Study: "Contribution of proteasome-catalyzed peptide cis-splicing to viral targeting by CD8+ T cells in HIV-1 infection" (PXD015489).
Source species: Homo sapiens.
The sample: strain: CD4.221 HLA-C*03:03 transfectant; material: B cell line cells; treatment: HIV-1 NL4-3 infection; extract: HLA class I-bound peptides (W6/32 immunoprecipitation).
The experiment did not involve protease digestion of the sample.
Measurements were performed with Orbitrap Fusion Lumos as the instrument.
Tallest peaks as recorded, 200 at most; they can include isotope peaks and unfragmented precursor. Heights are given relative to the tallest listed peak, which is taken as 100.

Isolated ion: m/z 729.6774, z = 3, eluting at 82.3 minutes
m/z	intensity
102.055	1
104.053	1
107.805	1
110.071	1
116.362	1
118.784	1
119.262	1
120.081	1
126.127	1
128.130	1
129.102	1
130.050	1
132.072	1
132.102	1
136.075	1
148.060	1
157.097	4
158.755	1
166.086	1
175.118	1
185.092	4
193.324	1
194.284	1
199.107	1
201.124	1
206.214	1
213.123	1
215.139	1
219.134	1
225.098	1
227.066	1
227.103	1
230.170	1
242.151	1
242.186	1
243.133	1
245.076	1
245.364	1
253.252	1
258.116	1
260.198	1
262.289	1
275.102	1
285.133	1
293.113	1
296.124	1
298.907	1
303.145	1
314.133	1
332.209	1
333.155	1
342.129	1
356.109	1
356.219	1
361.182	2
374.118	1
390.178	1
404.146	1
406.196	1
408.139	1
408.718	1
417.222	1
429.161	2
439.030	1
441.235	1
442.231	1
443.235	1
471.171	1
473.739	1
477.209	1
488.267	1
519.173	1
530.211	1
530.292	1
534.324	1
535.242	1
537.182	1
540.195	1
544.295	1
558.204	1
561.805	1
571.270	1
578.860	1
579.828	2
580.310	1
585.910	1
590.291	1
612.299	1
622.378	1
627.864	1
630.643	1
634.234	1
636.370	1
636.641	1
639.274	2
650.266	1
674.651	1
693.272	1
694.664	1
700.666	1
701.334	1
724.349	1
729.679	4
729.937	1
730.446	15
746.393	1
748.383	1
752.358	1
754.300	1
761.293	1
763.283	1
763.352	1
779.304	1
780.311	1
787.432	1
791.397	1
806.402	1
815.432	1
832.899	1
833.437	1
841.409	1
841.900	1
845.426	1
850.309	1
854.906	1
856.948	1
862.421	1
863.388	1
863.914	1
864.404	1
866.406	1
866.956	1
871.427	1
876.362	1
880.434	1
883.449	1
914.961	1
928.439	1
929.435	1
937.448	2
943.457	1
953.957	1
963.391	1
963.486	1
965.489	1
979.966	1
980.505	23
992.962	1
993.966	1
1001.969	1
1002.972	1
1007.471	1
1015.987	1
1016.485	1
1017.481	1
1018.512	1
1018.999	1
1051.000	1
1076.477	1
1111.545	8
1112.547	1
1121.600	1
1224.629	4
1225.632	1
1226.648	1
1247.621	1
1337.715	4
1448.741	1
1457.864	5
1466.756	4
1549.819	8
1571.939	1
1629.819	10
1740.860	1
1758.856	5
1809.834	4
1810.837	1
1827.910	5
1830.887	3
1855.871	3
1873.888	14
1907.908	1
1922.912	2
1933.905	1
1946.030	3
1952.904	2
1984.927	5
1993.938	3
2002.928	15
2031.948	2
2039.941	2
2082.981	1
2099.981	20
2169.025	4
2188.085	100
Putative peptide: SPEDEYELLMPHRISSHF
Confidence: 99%
Chemical formula: C97H143N25O31S
Calculated mass: 2186.0103 Da
Precursor mass error: +0.1 ppm
Bond coverage: 17 of 17
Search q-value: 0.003
Species: Homo sapiens
Precursor neutral mass: 2186.010 Da
Stretches of unproven order: none
Annotated peaks: y8 = 980.505, y17 = 2099.981, y16 = 2002.928, y15 = 1873.888, y13 = 1629.819, y9 = 1111.545, y16-H2O = 1984.927, y14 = 1758.856, y12 = 1466.756, a2 = 157.097, y11 = 1337.715, y10 = 1224.629, b2 = 185.092, precursor+++ = 729.679, y15-H2O = 1855.871, b4 = 429.161, y15++ = 937.448, b3 = 314.133, b5 = 558.204, y16++ = 1001.969, imm(H) = 110.071, internal-PE = 227.103, internal-PED = 342.129, y17+++ = 700.666, imm(F) = 120.081, imm(Y) = 136.075, y7 = 883.449, y6 = 746.393, y2 = 303.145, b8 = 963.391, y12-H2O = 1448.741, b7 = 850.309, internal-YEL = 406.196, imm(E) = 102.055, b9 = 1076.477, y14-H2O = 1740.860, internal-ED = 245.076, internal-PEDE = 471.171, y8-NH3 = 963.486, b3-H2O = 296.124, internal-EY = 293.113, y5 = 590.291, internal-EL = 243.133, internal-PE-CO = 199.107, internal-EDEY = 537.182, imm(M) = 104.053, y9 isotope = 1112.547, y7++ = 442.231, b5-H2O = 540.195, a5 = 530.211, internal-EL-CO = 215.139, internal-ELL = 356.219, internal-EDE = 374.118, y4 = 477.209, internal-PEDEY = 634.234, y13-H2O++ = 806.402, internal-EDE-H2O = 356.109, internal-DEY = 408.139, internal-EYEL = 535.242, y3 = 390.178, y2-H2O = 285.133, internal-SH = 225.098, y10 isotope = 1225.632, internal-ED-H2O = 227.066, internal-EY-H2O = 275.102, internal-IS = 201.124, y1 = 166.086, y15-H2O++ = 928.439, y14-NH3++ = 871.427, y16-H2O++ = 992.962